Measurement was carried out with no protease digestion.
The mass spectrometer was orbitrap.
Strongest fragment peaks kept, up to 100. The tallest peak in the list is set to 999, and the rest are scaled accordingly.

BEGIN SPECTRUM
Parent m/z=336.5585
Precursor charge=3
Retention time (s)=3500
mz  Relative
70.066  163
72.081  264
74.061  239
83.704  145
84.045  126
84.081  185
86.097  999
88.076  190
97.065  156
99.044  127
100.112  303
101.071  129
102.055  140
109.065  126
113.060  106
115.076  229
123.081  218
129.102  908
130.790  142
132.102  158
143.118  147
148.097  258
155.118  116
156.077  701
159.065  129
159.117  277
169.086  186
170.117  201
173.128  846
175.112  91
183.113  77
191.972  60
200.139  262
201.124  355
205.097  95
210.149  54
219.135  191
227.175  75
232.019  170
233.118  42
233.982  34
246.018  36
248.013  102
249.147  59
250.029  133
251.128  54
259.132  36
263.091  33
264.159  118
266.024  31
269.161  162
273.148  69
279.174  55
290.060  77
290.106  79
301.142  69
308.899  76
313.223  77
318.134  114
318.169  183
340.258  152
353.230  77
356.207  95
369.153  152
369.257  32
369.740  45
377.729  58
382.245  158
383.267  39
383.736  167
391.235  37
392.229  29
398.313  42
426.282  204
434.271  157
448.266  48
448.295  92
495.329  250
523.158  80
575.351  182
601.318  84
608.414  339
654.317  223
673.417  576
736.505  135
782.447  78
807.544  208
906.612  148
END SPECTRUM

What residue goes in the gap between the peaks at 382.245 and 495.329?
The gap is 113.084, which matches leucine or isoleucine (L/I), residue mass 113.084.

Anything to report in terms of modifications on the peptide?
No, there is none to report.

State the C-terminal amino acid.
H, that is, histidine.

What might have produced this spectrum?
1) TVAKIILIH: 90%
2) KALSIILHL: 10%

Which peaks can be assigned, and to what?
{"imm(V)": 72.081, "a1": 74.061, "imm(K-NH3)": 84.081, "imm(L/I)": 86.097, "y1": 156.077, "a2": 173.128, "b2-H2O": 183.113, "b2": 201.124, "y2": 269.161, "AKI internal": 313.223, "IIL internal": 340.258, "y3": 382.245, "y4": 495.329, "y5": 608.414, "y6": 736.505, "y7": 807.544, "y8": 906.612}

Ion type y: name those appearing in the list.
y1, y2, y3, y4, y5, y6, y7 and y8.

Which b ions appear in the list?
b2.

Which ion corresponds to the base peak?
You are looking at imm(L/I) at m/z 86.097, which corresponds to the immonium ion of leucine or isoleucine.